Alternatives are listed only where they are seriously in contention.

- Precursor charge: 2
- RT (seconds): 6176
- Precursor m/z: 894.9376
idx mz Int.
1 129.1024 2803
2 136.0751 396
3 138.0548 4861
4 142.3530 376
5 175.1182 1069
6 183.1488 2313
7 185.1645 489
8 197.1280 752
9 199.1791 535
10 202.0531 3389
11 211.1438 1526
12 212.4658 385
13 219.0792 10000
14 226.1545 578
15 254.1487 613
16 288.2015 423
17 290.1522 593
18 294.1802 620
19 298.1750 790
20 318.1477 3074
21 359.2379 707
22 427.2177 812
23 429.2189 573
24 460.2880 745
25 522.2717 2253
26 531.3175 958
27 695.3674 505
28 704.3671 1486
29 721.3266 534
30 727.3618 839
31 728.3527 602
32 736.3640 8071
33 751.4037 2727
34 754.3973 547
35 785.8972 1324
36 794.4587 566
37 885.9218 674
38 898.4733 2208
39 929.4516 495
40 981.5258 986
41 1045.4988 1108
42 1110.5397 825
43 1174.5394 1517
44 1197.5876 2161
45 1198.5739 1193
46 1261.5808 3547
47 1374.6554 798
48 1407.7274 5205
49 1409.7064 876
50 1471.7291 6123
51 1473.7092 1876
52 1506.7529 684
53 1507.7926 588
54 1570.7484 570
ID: AM(+15.99)VPLSEM(+15.99)FGYATALR (0.99)
PTMs: oxidation on M2 and oxidation on M8
Molecular formula: C79H125N19O24S2
Mass error: +1.1 ppm
Backbone bonds with an ion: 13 of 15
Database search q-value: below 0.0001
Species: Bacillus atrophaeus
Neutral mass: 1787.861 Da
Stretches of unproven order: A1-M2, G10-Y11
Fragment ions: 136.0751: imm(Y), 175.1182: y1, 183.1488: int(PL-CO), 197.1280: int(VP), 211.1438: int(PL), 219.0792: b2, 254.1487: b3-CH4SO, 288.2015: y2, 290.1522: a3, 298.1750: int(PLS), 318.1477: b3, 359.2379: y3, 427.2177: int(PLSE), 460.2880: y4, 531.3175: y5, 704.3671: y13-CH4SO^2, 727.3618: y13-H2O^2, 736.3640: y13^2, 751.4037: y7, 785.8972: y14^2, 885.9218: precursor-H2O^2, 898.4733: y8, 1045.4988: y9, 1174.5394: y10, 1197.5876: y11-CH4SO, 1261.5808: y11, 1374.6554: y12, 1407.7274: y13-CH4SO, 1471.7291: y13

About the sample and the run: The sample was taken from Bacillus atrophaeus ATCC 9372. Peptides were generated by digestion with trypsin. Which instrument? Q Exactive HF.